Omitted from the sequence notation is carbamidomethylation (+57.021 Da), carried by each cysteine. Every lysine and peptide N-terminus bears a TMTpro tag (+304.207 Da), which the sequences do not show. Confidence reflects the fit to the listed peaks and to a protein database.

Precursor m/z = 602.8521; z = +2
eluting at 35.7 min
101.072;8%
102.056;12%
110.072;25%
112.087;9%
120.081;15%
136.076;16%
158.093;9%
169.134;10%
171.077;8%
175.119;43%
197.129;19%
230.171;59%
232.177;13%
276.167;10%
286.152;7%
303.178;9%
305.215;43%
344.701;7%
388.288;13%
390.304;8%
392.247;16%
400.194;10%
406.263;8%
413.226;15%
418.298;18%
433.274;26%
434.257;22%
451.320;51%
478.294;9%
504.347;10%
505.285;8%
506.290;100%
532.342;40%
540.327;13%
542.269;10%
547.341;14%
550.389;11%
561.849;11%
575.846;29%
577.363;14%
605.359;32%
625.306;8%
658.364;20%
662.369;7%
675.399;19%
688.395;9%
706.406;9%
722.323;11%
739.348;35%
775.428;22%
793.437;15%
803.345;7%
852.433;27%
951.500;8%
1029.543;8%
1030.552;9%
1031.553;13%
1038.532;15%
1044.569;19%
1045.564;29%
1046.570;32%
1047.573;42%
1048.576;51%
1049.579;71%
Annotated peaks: y1 = 175.119 | y2 = 303.178 | y5 = 658.364 | b1 = 418.298 | b2 = 547.341 | b3 = 675.399 | y1-NH3 = 158.093 | y2-NH3 = 286.152 | y3-NH3 = 400.194 | a1 = 390.304 | imm Q = 101.072 | imm E = 102.056 | imm R-NH3 = 112.087 | whole tag = 305.215
Ranked matches: {"IEQLNQR": 0.90}
Theoretical neutral mass: 1203.6896 Da | Bonds covered: 5 of 6 | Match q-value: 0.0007
Likely interfering peptide: SNVTSVINM(+15.99)EHTR, charge 3, m/z 603.31; its peaks: y2 = 276.167 | y3 = 413.226 | b2 = 506.290 | y4 = 542.269 | b3 = 605.359 | b4 = 706.406 | b5 = 793.437 | y6 = 803.345

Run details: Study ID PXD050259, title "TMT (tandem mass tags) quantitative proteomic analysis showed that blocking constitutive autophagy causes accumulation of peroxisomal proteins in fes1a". Organism(s): Arabidopsis thaliana. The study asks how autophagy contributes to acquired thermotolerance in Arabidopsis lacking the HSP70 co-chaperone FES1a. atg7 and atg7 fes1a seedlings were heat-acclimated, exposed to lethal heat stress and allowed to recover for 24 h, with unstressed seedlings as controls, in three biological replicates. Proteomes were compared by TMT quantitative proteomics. The sample was digested using trypsin. Instrument: Q Exactive HF; fragmentation: HCD.